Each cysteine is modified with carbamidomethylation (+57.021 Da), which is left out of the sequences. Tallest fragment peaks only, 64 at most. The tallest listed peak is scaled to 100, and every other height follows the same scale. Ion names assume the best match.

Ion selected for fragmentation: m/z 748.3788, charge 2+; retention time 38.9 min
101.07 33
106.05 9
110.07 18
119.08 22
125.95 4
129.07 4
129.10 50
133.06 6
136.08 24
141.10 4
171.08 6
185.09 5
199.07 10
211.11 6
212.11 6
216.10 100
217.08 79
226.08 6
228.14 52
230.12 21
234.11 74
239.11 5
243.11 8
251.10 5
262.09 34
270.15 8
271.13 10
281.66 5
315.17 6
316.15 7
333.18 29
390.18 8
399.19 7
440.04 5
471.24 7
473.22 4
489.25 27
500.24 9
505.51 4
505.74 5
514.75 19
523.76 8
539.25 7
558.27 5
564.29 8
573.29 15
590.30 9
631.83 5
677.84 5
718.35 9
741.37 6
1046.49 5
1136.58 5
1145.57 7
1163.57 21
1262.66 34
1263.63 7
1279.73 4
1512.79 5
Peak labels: 106.05 (y1+ +S), 234.11 (y2+ +Q), 333.18 (y3+ +V), 262.09 (b2+ +TC), 390.18 (b3+ +K), 489.25 (b4+ +V), 590.30 (b5+ +T), 718.35 (b6+ +Q), 1163.57 (b11+), 1262.66 (b12+ +V), 631.83 (b12++), 216.10 (y2-H2O+), 217.08 (y2-NH3+), 315.17 (y3-H2O+), 316.15 (y3-NH3+), 471.24 (b4-H2O+), 1046.49 (b10-H2O+), 523.76 (b10-H2O++), 1145.57 (b11-H2O+), 573.29 (b11-H2O++), 212.11 (internal TQ-H2O), 228.14 (internal VQ), 230.12 (internal TQ), 101.07 (immonium Q)
Peptide candidates:
1. TCKVTQGTTSVVQS (confidence 99%)
Modifications: only the fixed ones
Calculated monoisotopic mass: 1494.7348 Da
Explained intensity: 66%
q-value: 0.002
Peptide ends: one end was not made by the enzyme

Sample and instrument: Source organism: Oryctolagus sp. 'Rabbit_OD'. Recorded for this sample: material: purified SUMO-remnant antibody; treatment: cross-linked with NQTGG peptide (DSS). Enzyme: chymotrypsin.